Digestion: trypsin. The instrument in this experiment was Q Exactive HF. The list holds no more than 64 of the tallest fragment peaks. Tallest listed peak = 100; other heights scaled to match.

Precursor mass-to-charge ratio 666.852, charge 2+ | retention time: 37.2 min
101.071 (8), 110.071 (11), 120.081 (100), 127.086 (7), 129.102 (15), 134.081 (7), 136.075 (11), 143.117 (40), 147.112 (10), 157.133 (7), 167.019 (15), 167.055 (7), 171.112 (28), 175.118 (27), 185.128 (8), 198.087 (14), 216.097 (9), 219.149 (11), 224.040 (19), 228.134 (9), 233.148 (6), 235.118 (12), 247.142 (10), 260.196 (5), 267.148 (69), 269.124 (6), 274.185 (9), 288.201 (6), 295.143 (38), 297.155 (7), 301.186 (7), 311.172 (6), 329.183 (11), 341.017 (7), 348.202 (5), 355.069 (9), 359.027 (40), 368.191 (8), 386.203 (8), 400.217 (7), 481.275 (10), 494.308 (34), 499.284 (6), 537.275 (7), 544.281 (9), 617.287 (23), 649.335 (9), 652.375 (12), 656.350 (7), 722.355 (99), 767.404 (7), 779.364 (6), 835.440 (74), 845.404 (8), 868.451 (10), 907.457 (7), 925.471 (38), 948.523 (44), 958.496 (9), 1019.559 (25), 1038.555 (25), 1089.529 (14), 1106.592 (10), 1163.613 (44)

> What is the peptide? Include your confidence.
FFLGTDSAPHLK (0.99)

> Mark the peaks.
110.071 (immonium H), 120.081 (immonium F), 129.102 (y1-H2O), 147.112 (y1), 260.196 (y2), 267.148 (a2), 295.143 (b2), 348.202 (internal PHL), 494.308 (y4), 652.375 (y6), 767.404 (y7), 868.451 (y8), 907.457 (y9-H2O), 925.471 (y9), 1038.555 (y10)

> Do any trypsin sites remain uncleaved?
Zero.